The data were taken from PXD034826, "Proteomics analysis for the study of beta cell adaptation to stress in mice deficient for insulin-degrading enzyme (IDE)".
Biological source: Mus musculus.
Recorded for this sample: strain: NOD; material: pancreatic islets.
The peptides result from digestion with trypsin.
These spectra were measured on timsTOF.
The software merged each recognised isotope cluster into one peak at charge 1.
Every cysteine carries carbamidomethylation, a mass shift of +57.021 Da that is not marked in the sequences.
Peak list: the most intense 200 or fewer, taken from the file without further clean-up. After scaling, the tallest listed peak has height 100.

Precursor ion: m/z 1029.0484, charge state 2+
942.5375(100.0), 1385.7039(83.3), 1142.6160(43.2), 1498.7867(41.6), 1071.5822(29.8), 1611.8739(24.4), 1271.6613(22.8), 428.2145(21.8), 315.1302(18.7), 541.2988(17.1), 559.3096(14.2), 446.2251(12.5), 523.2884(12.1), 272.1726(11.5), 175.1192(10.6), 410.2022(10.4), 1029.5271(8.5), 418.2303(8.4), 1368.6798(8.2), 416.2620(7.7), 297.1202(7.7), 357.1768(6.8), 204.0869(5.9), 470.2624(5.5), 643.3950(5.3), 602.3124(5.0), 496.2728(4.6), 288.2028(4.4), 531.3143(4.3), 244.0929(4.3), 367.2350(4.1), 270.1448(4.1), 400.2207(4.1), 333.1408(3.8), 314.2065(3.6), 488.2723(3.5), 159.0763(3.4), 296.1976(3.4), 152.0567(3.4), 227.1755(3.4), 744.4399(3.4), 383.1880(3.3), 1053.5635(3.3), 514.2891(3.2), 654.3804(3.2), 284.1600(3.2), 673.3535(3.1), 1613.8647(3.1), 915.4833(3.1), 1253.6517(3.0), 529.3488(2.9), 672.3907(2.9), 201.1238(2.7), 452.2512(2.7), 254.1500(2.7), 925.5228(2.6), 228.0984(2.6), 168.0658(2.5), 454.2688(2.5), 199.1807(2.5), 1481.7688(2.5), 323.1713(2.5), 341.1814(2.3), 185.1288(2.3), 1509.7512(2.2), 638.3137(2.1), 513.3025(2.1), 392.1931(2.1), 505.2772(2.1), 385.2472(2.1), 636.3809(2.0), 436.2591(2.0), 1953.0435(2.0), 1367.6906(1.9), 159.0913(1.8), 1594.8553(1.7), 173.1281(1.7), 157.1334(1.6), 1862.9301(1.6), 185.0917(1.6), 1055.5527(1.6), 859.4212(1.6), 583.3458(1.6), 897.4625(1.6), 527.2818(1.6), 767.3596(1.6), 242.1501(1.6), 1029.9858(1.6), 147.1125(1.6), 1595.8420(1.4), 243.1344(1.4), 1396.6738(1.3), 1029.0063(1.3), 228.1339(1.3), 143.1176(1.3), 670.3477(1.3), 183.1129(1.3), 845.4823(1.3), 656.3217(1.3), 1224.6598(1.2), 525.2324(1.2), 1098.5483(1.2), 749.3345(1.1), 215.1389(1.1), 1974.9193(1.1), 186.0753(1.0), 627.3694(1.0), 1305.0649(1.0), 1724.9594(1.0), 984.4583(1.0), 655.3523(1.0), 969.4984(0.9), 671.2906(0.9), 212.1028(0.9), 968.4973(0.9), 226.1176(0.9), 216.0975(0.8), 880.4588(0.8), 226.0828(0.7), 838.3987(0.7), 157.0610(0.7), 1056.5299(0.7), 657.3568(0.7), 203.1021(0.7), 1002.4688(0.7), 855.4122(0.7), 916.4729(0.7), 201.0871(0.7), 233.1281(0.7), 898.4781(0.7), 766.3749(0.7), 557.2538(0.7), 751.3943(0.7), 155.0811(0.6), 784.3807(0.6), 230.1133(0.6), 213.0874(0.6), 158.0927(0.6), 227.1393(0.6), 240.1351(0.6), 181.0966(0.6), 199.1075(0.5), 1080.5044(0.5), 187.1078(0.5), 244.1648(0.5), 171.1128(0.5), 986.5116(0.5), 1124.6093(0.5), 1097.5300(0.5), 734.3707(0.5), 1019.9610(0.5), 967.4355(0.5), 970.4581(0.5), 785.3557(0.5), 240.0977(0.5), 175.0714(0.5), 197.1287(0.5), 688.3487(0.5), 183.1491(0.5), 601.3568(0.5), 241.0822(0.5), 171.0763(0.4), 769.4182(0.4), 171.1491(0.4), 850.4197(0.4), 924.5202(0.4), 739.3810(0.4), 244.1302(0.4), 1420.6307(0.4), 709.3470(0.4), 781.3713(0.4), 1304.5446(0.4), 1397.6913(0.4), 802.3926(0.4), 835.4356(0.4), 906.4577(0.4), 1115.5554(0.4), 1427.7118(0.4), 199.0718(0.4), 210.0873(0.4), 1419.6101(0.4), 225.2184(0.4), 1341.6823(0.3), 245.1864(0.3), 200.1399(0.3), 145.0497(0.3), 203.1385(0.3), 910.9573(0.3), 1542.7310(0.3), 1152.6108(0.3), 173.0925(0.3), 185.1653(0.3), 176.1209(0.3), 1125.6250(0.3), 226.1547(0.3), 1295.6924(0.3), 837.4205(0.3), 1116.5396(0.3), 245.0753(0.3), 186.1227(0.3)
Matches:
1. ASSSILINEAEPTTNIQIR (99%)
Modifications: none
Formula: C87H149N25O32
Calculated monoisotopic mass: 2056.0800 Da
Matched intensity: 73%
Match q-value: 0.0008
Fragment annotation: 157.0610 -> internal-SS-H2O, 158.0927 -> y1-NH3, 159.0763 -> b2, 171.1128 -> internal-PT-CO, 173.0925 -> internal-EA-CO, 173.1281 -> internal-SI-CO, 175.0714 -> internal-SS, 175.1192 -> y1, 176.1209 -> y1+i, 181.0966 -> internal-PT-H2O, 183.1129 -> internal-SI-H2O, 185.0917 -> internal-TT-H2O, 199.1075 -> internal-PT, 199.1807 -> internal-IL-CO, 200.1399 -> internal-IN-CO, 201.0871 -> internal-EA, 201.1238 -> internal-SI, 203.1021 -> internal-TT, 216.0975 -> internal-TN, 226.0828 -> internal-NE-H2O, 227.1755 -> internal-IL, 228.0984 -> b3-H2O, 228.1339 -> internal-IN, 242.1501 -> internal-IQ, 244.0929 -> internal-NE, 288.2028 -> y2, 296.1976 -> internal-SIL-H2O, 314.2065 -> internal-SIL, 315.1302 -> b4-H2O, 333.1408 -> b4, 357.1768 -> internal-INE, 416.2620 -> y3, 418.2303 -> a5, 428.2145 -> b5-H2O, 446.2251 -> b5, 470.2624 -> internal-LINE, 527.2818 -> internal-PTTNI, 529.3488 -> y4, 531.3143 -> a6, 541.2988 -> b6-H2O, 559.3096 -> b6, 643.3950 -> y5, 654.3804 -> b7-H2O, 672.3907 -> b7, 744.4399 -> y6, 845.4823 -> y7, 897.4625 -> b9-H2O, 915.4833 -> b9, 924.5202 -> y8-H2O, 942.5375 -> y8, 968.4973 -> b10-H2O, 969.4984 -> b10-NH3, 986.5116 -> b10, 1053.5635 -> y9-H2O, 1071.5822 -> y9, 1115.5554 -> b11, 1124.6093 -> y10-H2O, 1142.6160 -> y10, 1253.6517 -> y11-H2O, 1271.6613 -> y11, 1367.6906 -> y12-H2O, 1368.6798 -> y12-NH3, 1385.7039 -> y12, 1481.7688 -> y13-NH3, 1498.7867 -> y13, 1594.8553 -> y14-NH3, 1611.8739 -> y14, 1724.9594 -> y15